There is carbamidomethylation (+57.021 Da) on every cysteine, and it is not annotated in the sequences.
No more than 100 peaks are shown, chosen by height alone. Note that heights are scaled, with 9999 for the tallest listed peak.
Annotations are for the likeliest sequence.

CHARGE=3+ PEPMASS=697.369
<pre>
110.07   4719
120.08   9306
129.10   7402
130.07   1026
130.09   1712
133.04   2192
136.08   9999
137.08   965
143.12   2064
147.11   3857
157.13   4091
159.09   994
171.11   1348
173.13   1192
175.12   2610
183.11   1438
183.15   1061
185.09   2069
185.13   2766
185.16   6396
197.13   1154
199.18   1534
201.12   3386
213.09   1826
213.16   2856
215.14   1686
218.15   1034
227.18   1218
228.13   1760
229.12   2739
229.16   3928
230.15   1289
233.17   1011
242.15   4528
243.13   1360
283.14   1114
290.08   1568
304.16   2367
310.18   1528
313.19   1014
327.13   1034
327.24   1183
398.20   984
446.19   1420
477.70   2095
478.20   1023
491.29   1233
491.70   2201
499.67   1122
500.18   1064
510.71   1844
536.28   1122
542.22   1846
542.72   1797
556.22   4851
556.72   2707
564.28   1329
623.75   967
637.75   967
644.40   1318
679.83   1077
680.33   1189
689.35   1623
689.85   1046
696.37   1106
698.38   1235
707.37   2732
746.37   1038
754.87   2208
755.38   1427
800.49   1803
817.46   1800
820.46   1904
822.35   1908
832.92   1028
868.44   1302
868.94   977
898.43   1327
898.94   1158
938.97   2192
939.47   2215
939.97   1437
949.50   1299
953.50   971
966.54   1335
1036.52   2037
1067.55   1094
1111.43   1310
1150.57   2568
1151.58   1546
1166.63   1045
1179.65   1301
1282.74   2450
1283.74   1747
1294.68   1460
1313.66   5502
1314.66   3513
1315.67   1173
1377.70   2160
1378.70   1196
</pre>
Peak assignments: 157.13 -> a2 | 175.12 -> y1 | 185.13 -> b2 | 242.15 -> b3 | 491.29 -> y4 | 689.35 -> y13++ | 689.85 -> y13++ M+1 | 707.37 -> y6 | 754.87 -> y14++ | 755.38 -> y14++ M+1 | 832.92 -> y16++ | 868.44 -> y17++ | 868.94 -> y17++ M+1 | 949.50 -> y8 | 953.50 -> y19++ | 1036.52 -> y9 | 1150.57 -> y10 | 1151.58 -> y10 M+1 | 1377.70 -> y13 | 1378.70 -> y13 M+1
Possible sequences:
* ALGLAGVMGGLNSEITDSTKR, secure, 99%
PTMs: none
Chemical formula: C87H152N26O31S
Bonds covered: 12 of 20
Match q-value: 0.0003
Measured neutral mass: 2089.085 Da
Order not fixed by the main ion series: A1-L2, G6-V7, G9-L11, E14-I15, T16-D17, S18-K20

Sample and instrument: Peptides were generated by digestion with trypsin. The mass spectrometer used was Orbitrap Exploris 480, with HCD as the fragmentation method.